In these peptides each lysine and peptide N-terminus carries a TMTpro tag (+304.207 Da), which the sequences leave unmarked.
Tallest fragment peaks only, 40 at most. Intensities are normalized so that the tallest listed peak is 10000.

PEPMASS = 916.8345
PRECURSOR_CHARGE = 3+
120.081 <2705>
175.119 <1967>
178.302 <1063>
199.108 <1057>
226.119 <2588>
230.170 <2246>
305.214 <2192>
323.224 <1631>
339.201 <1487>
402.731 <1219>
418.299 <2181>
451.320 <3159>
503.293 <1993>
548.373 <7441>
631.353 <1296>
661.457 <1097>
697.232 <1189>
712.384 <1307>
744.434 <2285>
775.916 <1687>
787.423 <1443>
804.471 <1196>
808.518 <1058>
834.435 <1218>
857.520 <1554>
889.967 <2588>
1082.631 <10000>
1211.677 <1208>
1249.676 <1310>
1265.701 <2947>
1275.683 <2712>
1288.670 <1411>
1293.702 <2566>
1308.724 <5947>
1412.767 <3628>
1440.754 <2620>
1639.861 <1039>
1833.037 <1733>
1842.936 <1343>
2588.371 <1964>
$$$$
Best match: LDRDLSTSTFPEPQLLQSIQR, 99%
Elemental formula: C114[13C]7H199N31[15N]2O39; Calculated mass: 2747.4778 Da; Precursor error: +1.4 ppm; Bonds covered: 11 of 20; Neutral mass: 2747.482 Da; Residues whose order the peaks leave open: D2-D4, L5-T9, P13-Q14, S18-Q20
Fragment annotation: y1 (175.119), y4 (503.293), y5 (631.353), y6 (744.434), y7 (857.520), y9 (1082.631), y10 (1211.677), y11 (1308.724), b1 (418.299), b4 2+ (402.731), b9 (1293.702), b10 (1440.754), b4-NH3 (787.423), b9-H2O (1275.683), a9 (1265.701), a10 (1412.767), int PQ (226.119), int PQL (339.201), Imm-F (120.081), cleaved tag (305.214)

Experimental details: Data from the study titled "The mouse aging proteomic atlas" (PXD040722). The sample originates from Mus musculus. Experimental condition: strain: C57BL/6J; genotype: wild type; mixed in run: ages 6, 15, 24 and 30 months. Protease for the digest: trypsin. MS instrument: Orbitrap Fusion Lumos.